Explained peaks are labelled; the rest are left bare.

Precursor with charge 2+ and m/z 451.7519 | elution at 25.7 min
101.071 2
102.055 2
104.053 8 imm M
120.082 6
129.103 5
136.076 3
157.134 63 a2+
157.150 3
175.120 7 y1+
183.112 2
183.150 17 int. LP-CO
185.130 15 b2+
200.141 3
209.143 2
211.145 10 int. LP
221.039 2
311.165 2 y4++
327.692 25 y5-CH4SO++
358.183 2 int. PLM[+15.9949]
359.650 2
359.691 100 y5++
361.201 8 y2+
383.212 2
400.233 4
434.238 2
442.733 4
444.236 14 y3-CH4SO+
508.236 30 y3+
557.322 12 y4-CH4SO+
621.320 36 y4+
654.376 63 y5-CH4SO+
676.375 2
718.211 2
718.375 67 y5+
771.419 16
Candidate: ALPLM[+15.9949]WR (99%)
Error: +5.4 ppm; Explained intensity: 88%; Cleavages seen: 5 of 6; From protein: glycerol-3-phosphate dehydrogenase (DEACI_1301, A0A8S0W2E3); Taxon: Acididesulfobacillus acetoxydans

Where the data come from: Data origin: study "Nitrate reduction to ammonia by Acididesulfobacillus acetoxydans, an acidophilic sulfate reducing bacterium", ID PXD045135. Sample organism: Acididesulfobacillus acetoxydans. Proteolysis: trypsin. Instrument used: Orbitrap Exploris 480. Fragmentation used: HCD.